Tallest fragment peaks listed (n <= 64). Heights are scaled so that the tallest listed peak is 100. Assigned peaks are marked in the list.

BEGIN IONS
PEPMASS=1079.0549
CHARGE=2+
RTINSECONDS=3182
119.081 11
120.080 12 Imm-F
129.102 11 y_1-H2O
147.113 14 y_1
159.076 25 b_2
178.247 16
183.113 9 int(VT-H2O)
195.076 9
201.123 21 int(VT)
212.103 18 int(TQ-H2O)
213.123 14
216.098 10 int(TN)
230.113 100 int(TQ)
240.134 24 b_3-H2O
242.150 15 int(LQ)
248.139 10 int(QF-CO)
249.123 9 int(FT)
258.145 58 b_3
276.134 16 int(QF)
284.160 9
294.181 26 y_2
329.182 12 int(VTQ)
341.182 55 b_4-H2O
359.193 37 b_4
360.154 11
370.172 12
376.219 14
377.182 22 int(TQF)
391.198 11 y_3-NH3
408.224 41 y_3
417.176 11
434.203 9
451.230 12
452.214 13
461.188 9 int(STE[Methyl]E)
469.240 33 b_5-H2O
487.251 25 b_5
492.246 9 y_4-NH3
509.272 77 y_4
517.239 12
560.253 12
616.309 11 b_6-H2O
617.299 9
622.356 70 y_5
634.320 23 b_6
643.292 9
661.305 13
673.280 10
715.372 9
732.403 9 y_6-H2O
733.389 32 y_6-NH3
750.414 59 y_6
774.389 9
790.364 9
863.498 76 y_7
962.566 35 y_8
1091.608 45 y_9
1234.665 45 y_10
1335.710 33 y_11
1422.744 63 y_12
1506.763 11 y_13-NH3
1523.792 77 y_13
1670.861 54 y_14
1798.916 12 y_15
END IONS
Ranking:
* TGVTQFTSTE[Methyl]EVLQLTNFK | 90%
Modified residues: methylation on E10 | Formula: C96H153N23O33 | Calculated monoisotopic mass: 2156.1001 Da | Matched intensity: 85% | Backbone bonds with an ion: 17 of 18 | Neutral mass: 2156.095 Da | Order not fixed by the main ion series: T1-G2

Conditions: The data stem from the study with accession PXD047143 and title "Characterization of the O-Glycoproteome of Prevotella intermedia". Material from Prevotella intermedia ATCC 25611 = DSM 20706 was analysed. Experimental condition: strain: ATCC 25611. The proteins underwent trypsin digestion. These spectra were measured on Orbitrap Fusion Lumos.